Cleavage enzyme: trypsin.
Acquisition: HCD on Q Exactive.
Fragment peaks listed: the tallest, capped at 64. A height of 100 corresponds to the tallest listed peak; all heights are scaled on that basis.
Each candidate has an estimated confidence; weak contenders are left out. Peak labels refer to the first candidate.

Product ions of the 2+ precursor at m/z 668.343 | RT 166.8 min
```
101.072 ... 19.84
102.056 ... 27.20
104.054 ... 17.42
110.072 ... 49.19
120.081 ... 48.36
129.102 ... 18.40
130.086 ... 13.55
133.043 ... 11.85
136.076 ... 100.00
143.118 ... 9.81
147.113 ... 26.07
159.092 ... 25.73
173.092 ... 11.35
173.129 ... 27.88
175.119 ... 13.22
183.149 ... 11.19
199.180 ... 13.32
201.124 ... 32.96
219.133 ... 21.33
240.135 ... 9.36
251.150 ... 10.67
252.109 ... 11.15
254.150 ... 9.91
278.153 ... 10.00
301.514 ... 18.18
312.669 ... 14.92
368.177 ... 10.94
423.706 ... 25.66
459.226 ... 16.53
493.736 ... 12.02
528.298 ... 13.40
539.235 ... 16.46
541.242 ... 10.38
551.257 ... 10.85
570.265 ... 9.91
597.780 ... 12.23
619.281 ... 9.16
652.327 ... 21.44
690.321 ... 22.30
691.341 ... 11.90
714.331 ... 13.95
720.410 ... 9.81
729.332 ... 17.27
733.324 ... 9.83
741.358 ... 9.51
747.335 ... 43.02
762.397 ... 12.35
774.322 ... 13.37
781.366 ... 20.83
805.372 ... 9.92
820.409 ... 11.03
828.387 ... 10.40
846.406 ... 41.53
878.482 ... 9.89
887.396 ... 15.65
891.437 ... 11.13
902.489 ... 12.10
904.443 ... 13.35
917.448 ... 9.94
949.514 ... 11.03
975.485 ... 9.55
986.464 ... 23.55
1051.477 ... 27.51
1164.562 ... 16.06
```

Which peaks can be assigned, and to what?
104.05 → immonium M
173.09 → b2
201.12 → y2-18
219.13 → y2
619.28 → b6
690.32 → b7
729.33 → b8-18
747.34 → b8
828.39 → b9-18
846.41 → b9
917.45 → b10
986.46 → b11-18

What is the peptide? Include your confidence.
TALM(ox)DAAGVASLLS
Certainty: confident

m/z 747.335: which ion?
Assignment for m/z 747.335: b8, i.e. the first 8 residues (TALMDAAG), charge 1+.

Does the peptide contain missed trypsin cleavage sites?
Zero.